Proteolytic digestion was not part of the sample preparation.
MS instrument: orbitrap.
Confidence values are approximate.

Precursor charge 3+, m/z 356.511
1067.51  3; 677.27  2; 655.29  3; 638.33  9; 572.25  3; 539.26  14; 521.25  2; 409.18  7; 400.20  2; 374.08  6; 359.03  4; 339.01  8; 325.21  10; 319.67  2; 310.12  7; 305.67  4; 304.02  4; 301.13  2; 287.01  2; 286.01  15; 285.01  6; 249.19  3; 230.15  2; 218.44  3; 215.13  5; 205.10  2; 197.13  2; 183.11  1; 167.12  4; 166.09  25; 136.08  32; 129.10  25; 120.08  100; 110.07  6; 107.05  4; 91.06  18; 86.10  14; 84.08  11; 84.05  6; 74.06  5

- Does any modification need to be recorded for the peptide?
  Nope.

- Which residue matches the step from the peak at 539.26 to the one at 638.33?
  The spacing comes out at 99.07. That corresponds to valine (V), residue mass 99.07.

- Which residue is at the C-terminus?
  The residue is phenylalanine (F).

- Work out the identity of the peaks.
  84.08 → imm(K-17)
110.07 → imm(H)
120.08 → imm(F)
136.08 → imm(Y)
166.09 → y1
230.15 → b2
310.12 → internal DGH
319.67 → b6^2+
409.18 → internal DGHV
521.25 → b5-18
539.26 → b5
638.33 → b6
1067.51 → parent

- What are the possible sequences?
  TKDGHVYTF
Match probability: 95%

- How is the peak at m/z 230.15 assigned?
  m/z 230.15, ion b2, the first 2 residues (TK), charge 1+.

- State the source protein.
  Probable E3 ubiquitin-protein ligase HERC1 (HERC1, Q15751), residues 4255 to 4263.

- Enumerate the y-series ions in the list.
  y1.

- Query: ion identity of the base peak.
  m/z 120.08 is assigned as imm(F), that is, the immonium ion of phenylalanine.